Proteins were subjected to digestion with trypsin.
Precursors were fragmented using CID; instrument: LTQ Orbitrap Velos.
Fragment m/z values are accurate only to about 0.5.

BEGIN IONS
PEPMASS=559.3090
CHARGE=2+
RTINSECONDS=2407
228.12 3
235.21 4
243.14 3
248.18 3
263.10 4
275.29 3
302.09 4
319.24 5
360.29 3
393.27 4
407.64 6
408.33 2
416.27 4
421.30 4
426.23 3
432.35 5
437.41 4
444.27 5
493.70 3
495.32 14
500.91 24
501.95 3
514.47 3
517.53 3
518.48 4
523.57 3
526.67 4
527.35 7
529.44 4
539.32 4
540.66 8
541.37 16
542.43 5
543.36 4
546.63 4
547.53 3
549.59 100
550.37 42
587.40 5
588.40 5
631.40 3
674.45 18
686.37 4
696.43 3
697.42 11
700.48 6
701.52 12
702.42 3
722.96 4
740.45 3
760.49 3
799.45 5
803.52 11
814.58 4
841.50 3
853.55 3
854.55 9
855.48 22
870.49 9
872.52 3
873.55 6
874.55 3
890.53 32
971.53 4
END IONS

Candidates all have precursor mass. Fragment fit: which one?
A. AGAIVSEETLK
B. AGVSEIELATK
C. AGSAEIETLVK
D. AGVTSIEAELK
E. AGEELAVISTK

Answer: B
The b and y ion matches total 3 for A, 14 for B, 7 for C, 8 for D and 6 for E.

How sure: very high, 99%
Labelled peaks: 248.18: y2 | 319.24: y3 | 432.35: y4 | 674.45: y6 | 803.52: y7 | 890.53: y8 | 495.32: y9²⁺ | 228.12: b3 | 444.27: b5 | 686.37: b7 | 799.45: b8 | 870.49: b9 | 971.53: b10 | 872.52: y8-H2O | 873.55: y8-NH3 | 426.23: b5-H2O | 539.32: b6-H2O | 416.27: a5 | 874.55: y8-NH3+i